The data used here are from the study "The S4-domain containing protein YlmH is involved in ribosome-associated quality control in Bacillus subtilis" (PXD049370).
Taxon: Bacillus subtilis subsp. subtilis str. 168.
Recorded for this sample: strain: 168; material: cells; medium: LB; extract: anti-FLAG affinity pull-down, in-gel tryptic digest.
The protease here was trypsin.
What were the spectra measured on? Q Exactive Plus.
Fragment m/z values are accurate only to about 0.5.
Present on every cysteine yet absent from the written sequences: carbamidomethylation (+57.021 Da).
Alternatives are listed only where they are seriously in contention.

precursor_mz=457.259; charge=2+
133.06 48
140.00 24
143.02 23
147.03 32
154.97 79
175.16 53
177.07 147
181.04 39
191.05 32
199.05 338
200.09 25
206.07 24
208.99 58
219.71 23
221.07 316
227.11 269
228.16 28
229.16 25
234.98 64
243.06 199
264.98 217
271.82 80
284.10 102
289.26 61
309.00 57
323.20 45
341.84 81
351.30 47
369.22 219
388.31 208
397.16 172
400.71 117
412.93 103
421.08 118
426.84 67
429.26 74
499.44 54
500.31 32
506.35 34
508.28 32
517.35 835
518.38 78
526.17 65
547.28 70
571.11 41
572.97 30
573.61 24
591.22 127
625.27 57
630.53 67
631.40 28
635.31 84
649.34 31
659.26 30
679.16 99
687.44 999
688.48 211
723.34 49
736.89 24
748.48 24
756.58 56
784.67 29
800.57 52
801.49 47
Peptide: [Delta:H(2)C(2)]-LSGIEVNR 0.65
Fragment annotation: 140.00: b1; 175.16: y1; 199.05: a2; 227.11: b2; 284.10: b3; 289.26: y2; 369.22: a4; 388.31: y3; 397.16: b4; 508.28: b5-H2O; 517.35: y4; 518.38: y4 iso1; 526.17: b5; 625.27: b6; 687.44: y6; 688.48: y6 iso1